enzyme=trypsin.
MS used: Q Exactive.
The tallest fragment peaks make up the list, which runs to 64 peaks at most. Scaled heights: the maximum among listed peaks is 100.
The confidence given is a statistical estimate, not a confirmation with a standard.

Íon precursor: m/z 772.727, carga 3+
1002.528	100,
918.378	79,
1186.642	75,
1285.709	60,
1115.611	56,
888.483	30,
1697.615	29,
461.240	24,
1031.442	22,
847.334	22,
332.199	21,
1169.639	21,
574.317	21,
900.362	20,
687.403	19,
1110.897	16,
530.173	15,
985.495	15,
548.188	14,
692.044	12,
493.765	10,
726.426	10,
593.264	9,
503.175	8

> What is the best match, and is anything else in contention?
SSEEDVEAAIVALNNSLLEGQK (high, 99%)

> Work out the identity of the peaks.
332.20 → y3
461.24 → y4
574.32 → y5
687.40 → y6
888.48 → y8
1002.53 → y9
1115.61 → y10
1186.64 → y11
1285.71 → y12
548.19 → b5
847.33 → b8
918.38 → b9
1031.44 → b10
985.50 → y9-NH3
1169.64 → y11-NH3
726.43 → y14-H2O 2+
530.17 → b5-H2O
900.36 → b9-H2O